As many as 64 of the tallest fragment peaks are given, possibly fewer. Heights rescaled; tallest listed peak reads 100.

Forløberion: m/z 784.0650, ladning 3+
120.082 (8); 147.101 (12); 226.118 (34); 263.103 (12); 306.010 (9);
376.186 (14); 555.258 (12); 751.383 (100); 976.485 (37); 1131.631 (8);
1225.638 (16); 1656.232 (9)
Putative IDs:
1. FDLAVLAHAFGTMPQPVFC(cam)TK, 90%
Modifications: carbamidomethylation on C19
Mass error: +3.5 ppm
Intensity explained: 86%
Bonds covered: 5 of 20
Observed mass: 2349.173 Da
Order not shown by the fragments: F1-D2, A4-M13, P14-Q15, P16-V17, F18-K21
Assigned peaks: 751.383 [y6], 976.485 [y8], 226.118 [internal PQ], 1225.638 [b12-18], 376.186 [b3], 555.258 [y4], 263.103 [b2], 120.082 [imm. F]

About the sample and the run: The biological material was derived from Brucella abortus. Sample details: strain: 104-M; material: cells. The peptides result from digestion with trypsin. MS used: Q Exactive.